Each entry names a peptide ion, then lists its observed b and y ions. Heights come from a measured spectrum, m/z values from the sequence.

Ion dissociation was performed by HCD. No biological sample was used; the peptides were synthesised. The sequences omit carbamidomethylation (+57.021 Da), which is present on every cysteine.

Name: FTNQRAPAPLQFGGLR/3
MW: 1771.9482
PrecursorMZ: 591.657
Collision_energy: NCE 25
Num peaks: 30
249.123 17 b2
275.161 3 y5²⁺
324.167 2 b5²⁺
345.224 3 y3
359.685 9 b6²⁺
402.246 31 y4
408.212 8 b7²⁺
443.730 35 b8²⁺
444.259 100 y8²⁺
492.257 29 b9²⁺
528.303 9 y10²⁺
548.799 30 b10²⁺
549.314 72 y5
563.822 2 y11²⁺
612.828 26 b11²⁺
641.873 12 y12²⁺
647.326 2 b5
677.373 71 y6
686.362 8 b12²⁺
705.902 14 y13²⁺
718.363 14 b6
762.923 85 y14²⁺
790.457 17 y7
813.447 23 y15²⁺
815.416 3 b7
886.453 87 b8
887.510 66 y8
958.547 3 y9
1055.600 6 y10
1096.590 13 b10

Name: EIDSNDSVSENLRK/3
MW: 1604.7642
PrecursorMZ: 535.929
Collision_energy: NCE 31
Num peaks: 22
147.113 4 y1
243.134 5 b2
265.674 1 y4²⁺
303.214 4 y2
330.195 1 y5²⁺
373.711 10 y6²⁺
416.298 3 y3
423.246 7 y7²⁺
466.762 20 y8²⁺
524.275 28 y9²⁺
530.341 12 y4
581.297 37 y10²⁺
624.813 58 y11²⁺
659.383 11 y5
682.326 100 y12²⁺
738.868 3 y13²⁺
746.416 58 y6
761.295 1 b7
845.484 15 y7
932.516 15 y8
1047.543 6 y9
1161.586 1 y10

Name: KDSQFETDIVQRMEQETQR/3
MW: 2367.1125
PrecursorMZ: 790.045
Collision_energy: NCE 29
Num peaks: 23
175.119 4 y1
244.129 2 b2
303.178 1 y2
331.161 1 b3
404.225 1 y3
533.268 1 y4
606.288 1 b5
646.312 1 b11²⁺
652.822 1 y10²⁺
661.326 1 y5
709.364 4 y11²⁺
766.878 1 y12²⁺
790.369 100 y6
817.402 2 y13²⁺
854.404 1 b14²⁺
881.923 2 y14²⁺
951.405 1 b8
955.457 3 y15²⁺
1019.487 1 y16²⁺
1033.478 1 b17²⁺
1063.003 3 y17²⁺
1064.490 2 b9
1120.516 3 y18²⁺

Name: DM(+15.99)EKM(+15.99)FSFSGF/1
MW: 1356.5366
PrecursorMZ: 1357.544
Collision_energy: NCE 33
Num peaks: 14
166.086 4 y1
263.070 87 b2
310.140 9 y3
392.112 100 b3
457.208 9 y4
520.207 51 b4
667.243 44 b5
691.309 10 y6
814.311 26 b6
838.344 12 y7
901.343 15 b7
966.439 27 y8
1048.411 9 b8
1095.482 6 y9

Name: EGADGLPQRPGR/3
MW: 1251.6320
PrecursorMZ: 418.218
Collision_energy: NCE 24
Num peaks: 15
175.119 1 y1
187.071 3 b2
243.151 2 y4²⁺
258.108 1 b3
307.180 2 y5²⁺
329.193 3 y3
355.706 100 y6²⁺
373.135 1 b4
412.248 8 y7²⁺
440.759 57 y8²⁺
485.294 1 y4
498.273 36 y9²⁺
533.791 10 y10²⁺
562.302 7 y11²⁺
710.406 1 y6

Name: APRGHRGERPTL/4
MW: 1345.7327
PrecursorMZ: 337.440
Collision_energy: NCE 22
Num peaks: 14
132.102 1 y1
233.150 1 y2
308.177 1 y5²⁺
330.202 1 y3
338.194 1 b6²⁺
339.853 1 b9³⁺
372.204 1 b10³⁺
393.555 3 y10³⁺
405.887 10 b11³⁺
414.738 1 y7²⁺
425.906 100 y11³⁺
483.267 1 y8²⁺
511.778 1 y9²⁺
672.367 1 y6

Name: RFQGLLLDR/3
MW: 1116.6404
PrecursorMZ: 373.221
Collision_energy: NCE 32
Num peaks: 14
175.119 100 y1
216.621 9 b3²⁺
245.132 4 b4²⁺
258.661 1 y4²⁺
290.146 23 y2
304.177 18 b2
403.230 67 y3
481.277 1 y8²⁺
489.257 87 b4
516.314 58 y4
602.341 27 b5
629.398 3 y5
686.420 4 y6
715.425 3 b6

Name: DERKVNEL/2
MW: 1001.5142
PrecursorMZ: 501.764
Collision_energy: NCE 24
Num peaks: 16
132.102 2 y1
245.077 3 b2
261.145 3 y2
371.696 2 b6²⁺
375.187 5 y3
379.730 15 y6²⁺
401.178 3 b3
436.217 40 b7²⁺
444.251 100 y7²⁺
474.256 1 y4
529.273 4 b4
602.351 1 y5
628.341 13 b5
742.384 10 b6
758.452 1 y6
871.427 2 b7

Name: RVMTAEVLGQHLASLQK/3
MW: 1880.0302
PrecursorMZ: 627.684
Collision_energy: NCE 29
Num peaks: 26
147.113 100 y1
275.171 11 y2
394.210 16 b7²⁺
398.737 33 y7²⁺
475.287 19 y4
479.263 19 b9²⁺
491.277 37 y9²⁺
543.292 10 b10²⁺
546.325 42 y5
547.819 11 y10²⁺
559.302 18 b5
611.822 91 b11²⁺
659.409 43 y6
668.364 76 b12²⁺
688.345 92 b6
703.882 54 b13²⁺
747.398 64 b14²⁺
787.413 100 b7
796.468 45 y7
803.940 18 b15²⁺
867.970 41 b16²⁺
900.497 32 b8
924.526 12 y8
957.519 28 b9
981.548 48 y9
1085.577 44 b10

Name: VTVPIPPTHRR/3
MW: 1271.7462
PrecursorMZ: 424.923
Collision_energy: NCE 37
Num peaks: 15
175.119 26 y1
201.123 70 b2
285.167 2 y4²⁺
331.220 1 y2
333.693 20 y5²⁺
382.220 100 y6²⁺
438.762 5 y7²⁺
468.279 2 y3
487.288 14 y8²⁺
536.822 3 y9²⁺
569.327 2 y4
666.379 10 y5
763.432 17 y6
876.516 1 y7
973.569 1 y8

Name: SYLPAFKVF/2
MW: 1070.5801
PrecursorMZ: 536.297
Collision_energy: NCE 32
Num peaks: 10
166.086 11 y1
251.103 100 b2
354.708 61 y6²⁺
364.187 9 b3
393.250 18 y3
411.250 7 y7²⁺
540.318 13 y4
611.355 14 y5
708.408 67 y6
821.492 8 y7

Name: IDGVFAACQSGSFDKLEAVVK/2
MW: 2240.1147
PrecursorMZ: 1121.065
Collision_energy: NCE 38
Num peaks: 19
147.113 28 y1
229.118 33 b2
246.181 36 y2
286.140 100 b3
345.250 10 y3
385.208 15 b4
416.287 21 y4
545.329 19 y5
603.314 3 b6
658.413 12 y6
784.393 3 y14²⁺
786.508 24 y7
901.535 10 y8
1048.604 4 y9
1192.657 12 y11
1279.689 19 y12
1407.748 4 y13
1567.778 5 y14
1638.816 4 y15

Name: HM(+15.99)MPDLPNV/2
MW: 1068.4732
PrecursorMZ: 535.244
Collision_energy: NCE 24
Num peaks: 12
118.086 6 y1
232.129 2 y2
285.102 2 b2
329.182 48 y3
371.157 2 b6²⁺
416.142 4 b3
419.683 7 b7²⁺
442.266 2 y4
476.704 2 b8²⁺
628.222 8 b5
741.306 100 b6
952.402 10 b8

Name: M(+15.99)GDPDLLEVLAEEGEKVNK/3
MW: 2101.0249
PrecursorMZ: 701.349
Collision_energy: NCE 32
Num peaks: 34
147.113 14 y1
205.064 98 b2
261.156 33 y2
320.091 91 b3
337.695 3 y6²⁺
360.224 16 y3
402.217 4 y7²⁺
417.144 2 b4
466.738 7 y8²⁺
488.319 23 y4
502.256 14 y9²⁺
532.171 6 b5
558.798 20 y10²⁺
608.333 10 y11²⁺
617.362 6 y5
645.255 34 b6
672.854 15 y12²⁺
674.383 47 y6
729.396 19 y13²⁺
758.339 23 b7
785.938 12 y14²⁺
803.426 37 y7
843.451 9 y15²⁺
887.382 47 b8
891.978 72 y16²⁺
932.468 56 y8
949.491 3 y17²⁺
978.002 6 y18²⁺
986.450 33 b9
1003.505 100 y9
1116.589 62 y10
1215.658 28 y11
1344.701 22 y12
1457.785 8 y13